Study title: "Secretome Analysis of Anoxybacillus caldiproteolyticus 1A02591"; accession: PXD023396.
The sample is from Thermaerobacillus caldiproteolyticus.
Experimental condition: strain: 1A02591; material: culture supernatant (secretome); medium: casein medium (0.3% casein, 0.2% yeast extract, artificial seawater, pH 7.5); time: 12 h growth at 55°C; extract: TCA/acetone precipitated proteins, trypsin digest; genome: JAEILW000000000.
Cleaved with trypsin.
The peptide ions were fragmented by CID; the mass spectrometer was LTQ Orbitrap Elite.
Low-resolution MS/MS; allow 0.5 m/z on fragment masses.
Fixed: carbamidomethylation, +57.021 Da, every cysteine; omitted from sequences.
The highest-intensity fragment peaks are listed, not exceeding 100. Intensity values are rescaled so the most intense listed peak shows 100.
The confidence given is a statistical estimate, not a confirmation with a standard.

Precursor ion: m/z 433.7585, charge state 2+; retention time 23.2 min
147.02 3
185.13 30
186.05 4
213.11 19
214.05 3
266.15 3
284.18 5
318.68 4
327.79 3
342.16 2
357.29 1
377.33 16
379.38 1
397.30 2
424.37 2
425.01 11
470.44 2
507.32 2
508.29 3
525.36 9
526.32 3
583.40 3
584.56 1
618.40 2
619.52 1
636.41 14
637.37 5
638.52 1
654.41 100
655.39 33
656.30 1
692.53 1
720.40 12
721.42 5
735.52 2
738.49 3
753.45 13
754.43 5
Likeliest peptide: IVEQLHK
How sure: very high
Other contenders: n/a
Mods: none
Calculated monoisotopic mass: 865.5022 Da
Share of listed intensity explained: 92%
Cleavages seen: 6 of 6
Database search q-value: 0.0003
Protein: Dihydrolipoyl dehydrogenase (HNR31_000138, A0A7W0BYF8)
Residues: 90-96
Protein's organism: Thermaerobacillus caldiproteolyticus
Precursor neutral mass: 865.502 Da
Order not shown by the fragments: none
Peak labels: 147.02 [y_1+], 185.13 [a_2+], 213.11 [b_2+], 266.15 [y_2-H2O+], 284.18 [y_2+], 318.68 [y_5-H2O++], 327.79 [y_5++], 342.16 [b_3+], 377.33 [y_6++], 397.30 [y_3+], 425.01 [parent-H2O++], 507.32 [y_4-H2O+], 508.29 [y_4-NH3+], 525.36 [y_4+], 526.32 [y_4+ iso1], 583.40 [b_5+], 584.56 [b_5+ iso1], 636.41 [y_5-H2O+], 654.41 [y_5+], 655.39 [y_5+ iso1], 720.40 [b_6+], 721.42 [b_6+ iso1], 753.45 [y_6+], 754.43 [y_6+ iso1]